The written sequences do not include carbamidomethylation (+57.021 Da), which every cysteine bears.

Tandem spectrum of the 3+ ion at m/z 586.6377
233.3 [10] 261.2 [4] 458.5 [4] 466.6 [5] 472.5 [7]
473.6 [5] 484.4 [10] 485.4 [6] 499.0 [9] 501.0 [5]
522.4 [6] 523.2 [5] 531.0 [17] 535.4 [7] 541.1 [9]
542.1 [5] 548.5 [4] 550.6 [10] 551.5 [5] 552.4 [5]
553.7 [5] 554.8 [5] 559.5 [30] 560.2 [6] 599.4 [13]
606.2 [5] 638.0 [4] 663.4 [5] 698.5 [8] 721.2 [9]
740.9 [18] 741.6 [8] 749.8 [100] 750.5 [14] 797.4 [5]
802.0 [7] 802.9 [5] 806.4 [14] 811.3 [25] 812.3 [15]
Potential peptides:
* M[+15.9949]LGDRPFLNVDISHK: 0.99
Formula: C77H124N22O23S | Calculated monoisotopic mass: 1756.8930 Da | Backbone bonds with an ion: 6 of 14 | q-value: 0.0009 | Measured neutral mass: 1756.891 Da
Fragment assignments: {"a2": 233.3, "b2": 261.2, "y4": 484.4, "b9^2": 531.0, "y5": 599.4, "b11^2": 638.0, "y11^2": 663.4, "y6": 698.5, "y12^2": 721.2, "y13^2": 749.8, "y14^2 or b14^2": 806.4}

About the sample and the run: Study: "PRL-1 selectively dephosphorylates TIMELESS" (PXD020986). The sample originates from Drosophila melanogaster. S2 cells transfected with kinases, tagged TIM/PER and PRL-1 or PRL-1 dsRNA; copper induction, MG132 and cycloheximide; immunoprecipitation, SDS-PAGE band excision, in-gel digestion; LTQ Orbitrap Elite phosphosite identification (Proteome Discoverer msf results). Conditions of this sample: strain: S2; material: cells, immunoprecipitated gel band. For digestion, trypsin was used. Run on LTQ Orbitrap Elite, fragmented with CID. Expect fragment mass errors of up to 0.5 m/z.